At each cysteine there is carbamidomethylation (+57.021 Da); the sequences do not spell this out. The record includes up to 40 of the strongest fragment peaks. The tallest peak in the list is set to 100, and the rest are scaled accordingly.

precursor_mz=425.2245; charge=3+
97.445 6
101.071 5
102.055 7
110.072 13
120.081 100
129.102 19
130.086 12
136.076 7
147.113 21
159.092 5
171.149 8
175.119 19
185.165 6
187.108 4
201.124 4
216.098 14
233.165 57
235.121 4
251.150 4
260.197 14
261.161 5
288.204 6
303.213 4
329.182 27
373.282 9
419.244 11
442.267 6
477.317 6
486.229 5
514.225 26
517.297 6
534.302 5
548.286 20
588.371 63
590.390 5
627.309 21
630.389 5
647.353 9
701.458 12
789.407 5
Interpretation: [Delta:H(2)C(2)]-SRDEIVEMIR
ID confidence: 65%
Runners-up: none of these (confidence 35%)
Peak assignments: 102.055 immonium E | 175.119 y1 | 288.204 y2 | 419.244 y3 | 486.229 a4 | 514.225 b4 | 548.286 y4 | 627.309 b5 | 647.353 y5

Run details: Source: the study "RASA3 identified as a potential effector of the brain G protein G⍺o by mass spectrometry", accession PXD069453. Source organism: Mus musculus. Experimental condition: material: whole brain lysate immunoprecipitate; treatment: control IgG IP; extract: gel plug in-gel tryptic digest. Digested with trypsin. The measurements used Q Exactive Plus as the mass spectrometer and HCD for fragmentation.